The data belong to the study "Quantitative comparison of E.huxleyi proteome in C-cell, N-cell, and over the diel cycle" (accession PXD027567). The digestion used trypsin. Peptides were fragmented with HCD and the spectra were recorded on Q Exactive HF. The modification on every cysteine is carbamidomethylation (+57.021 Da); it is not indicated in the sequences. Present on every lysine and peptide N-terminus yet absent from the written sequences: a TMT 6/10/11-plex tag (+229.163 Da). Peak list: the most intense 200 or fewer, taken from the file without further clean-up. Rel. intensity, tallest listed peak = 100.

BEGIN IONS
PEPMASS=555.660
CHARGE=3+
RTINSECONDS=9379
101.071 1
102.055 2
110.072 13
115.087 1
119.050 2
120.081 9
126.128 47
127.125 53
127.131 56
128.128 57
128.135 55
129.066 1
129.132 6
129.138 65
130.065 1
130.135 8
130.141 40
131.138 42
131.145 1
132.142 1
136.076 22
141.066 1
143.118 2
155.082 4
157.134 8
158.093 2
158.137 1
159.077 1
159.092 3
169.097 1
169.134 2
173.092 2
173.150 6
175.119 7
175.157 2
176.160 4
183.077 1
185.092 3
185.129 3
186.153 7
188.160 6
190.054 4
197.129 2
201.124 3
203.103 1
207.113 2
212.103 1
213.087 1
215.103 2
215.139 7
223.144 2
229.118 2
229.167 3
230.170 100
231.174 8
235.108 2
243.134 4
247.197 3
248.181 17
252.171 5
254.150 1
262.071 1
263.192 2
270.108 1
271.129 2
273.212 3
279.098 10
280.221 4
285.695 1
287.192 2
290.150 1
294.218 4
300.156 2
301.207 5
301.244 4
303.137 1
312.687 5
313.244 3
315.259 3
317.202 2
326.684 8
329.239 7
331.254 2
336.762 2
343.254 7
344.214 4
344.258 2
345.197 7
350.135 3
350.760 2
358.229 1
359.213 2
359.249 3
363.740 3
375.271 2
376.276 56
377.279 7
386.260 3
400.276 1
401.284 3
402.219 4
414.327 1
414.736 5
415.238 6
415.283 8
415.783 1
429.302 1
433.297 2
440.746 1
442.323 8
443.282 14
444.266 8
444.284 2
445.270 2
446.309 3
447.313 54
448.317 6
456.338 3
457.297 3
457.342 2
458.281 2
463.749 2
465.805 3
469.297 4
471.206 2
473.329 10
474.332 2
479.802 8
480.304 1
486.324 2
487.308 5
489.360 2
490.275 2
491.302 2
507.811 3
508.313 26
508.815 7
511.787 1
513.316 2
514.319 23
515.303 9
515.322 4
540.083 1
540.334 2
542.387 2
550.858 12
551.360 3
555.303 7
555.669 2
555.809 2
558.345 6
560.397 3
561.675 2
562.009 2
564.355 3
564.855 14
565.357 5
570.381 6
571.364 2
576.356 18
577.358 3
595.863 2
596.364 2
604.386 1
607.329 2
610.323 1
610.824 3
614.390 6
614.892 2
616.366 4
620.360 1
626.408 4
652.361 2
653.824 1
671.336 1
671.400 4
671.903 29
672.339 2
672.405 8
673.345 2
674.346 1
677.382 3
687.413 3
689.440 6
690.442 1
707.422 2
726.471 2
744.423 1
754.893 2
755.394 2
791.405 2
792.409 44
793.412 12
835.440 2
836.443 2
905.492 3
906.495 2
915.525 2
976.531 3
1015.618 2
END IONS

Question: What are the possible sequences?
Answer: GGVAYDLAIEAK
Estimated probability: 0.99

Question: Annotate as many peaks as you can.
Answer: whole tag (230.170); reporter ion (129.138); reporter ion (128.128); reporter ion (127.131); y1 (376.276); reporter ion (128.135); y2 (447.313); reporter ion (127.125); reporter ion (126.128); b6 (792.409); reporter ion (131.138); reporter ion (130.141); b4 (514.319); immonium Y (136.076); y3 (576.356); b3 (443.282); b6 isotope (793.412); whole tag isotope (231.174); reporter ion (130.135); a3 (415.283); y1 isotope (377.279); y2 isotope (448.317); reporter ion (129.132); y3-H2O (558.345); y4 (689.440); b2 (344.214); b4 isotope (515.322); b8 (976.531); b5 (677.382); b7 (905.492); AYD internal (350.135); y1-NH3 (359.249); y3 isotope (577.358); b1 (287.192); immonium E (102.055); b3 isotope (444.284); DLA internal (300.156); b7 isotope (906.495); a4 (486.324); reporter ion isotope (132.142); y2-H2O (429.302); y4 isotope (690.442); reporter ion (131.145)

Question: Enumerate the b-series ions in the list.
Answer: b1, b2, b3, b4, b5, b6, b7 and b8.

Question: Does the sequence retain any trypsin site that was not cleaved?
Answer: Missed cleavages: none.